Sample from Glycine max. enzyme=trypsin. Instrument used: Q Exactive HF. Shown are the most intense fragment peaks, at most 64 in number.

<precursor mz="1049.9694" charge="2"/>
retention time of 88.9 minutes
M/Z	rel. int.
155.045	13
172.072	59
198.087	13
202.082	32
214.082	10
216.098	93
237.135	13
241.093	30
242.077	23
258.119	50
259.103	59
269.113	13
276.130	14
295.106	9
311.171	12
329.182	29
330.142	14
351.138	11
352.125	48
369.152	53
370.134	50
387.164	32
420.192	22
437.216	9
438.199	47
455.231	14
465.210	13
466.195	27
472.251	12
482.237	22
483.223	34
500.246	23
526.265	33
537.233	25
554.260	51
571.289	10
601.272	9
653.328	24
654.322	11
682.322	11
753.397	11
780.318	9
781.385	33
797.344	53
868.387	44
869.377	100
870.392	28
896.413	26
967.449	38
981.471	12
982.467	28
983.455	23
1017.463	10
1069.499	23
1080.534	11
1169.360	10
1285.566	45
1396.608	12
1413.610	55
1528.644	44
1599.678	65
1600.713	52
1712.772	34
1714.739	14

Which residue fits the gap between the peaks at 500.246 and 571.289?
With a residue mass of 71.037, alanine (A) matches the gap of 71.043.

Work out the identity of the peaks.
y2+: 269.113
y7+: 869.377
y8+: 982.467
y9+: 1069.499
y11+: 1285.566
y13+: 1413.610
y14+: 1528.644
y15+: 1599.678
y16+: 1712.772
b2+: 172.072
b3+: 259.103
b4+: 387.164
b5+: 500.246
b6+: 571.289
y13-NH3+: 1396.608
b2-NH3+: 155.045
b3-H2O+: 241.093
b3-NH3+: 242.077
b4-H2O+: 369.152
b4-NH3+: 370.134
b5-H2O+: 482.237
b5-NH3+: 483.223
b6-NH3+: 554.260
b9-NH3+: 797.344
a5+: 472.251
int(SQ-H2O): 198.087
int(NS): 202.082
int(SQ): 216.098
int(HV): 237.135
int(SQL-H2O): 311.171
int(SQL): 329.182
int(NSQ): 330.142

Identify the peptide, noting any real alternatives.
GNSQLADGASESLHVSNYSY
ID confidence: 99%

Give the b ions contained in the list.
b2, b3, b4, b5 and b6.

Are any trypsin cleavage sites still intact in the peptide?
No, none.

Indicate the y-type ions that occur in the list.
y2, y7, y8, y9, y11, y13, y14, y15 and y16.

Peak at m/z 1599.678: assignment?
At m/z 1599.678 the ion is y15+, which denotes the last 15 residues (ADGASESLHVSNYSY), charge 1+.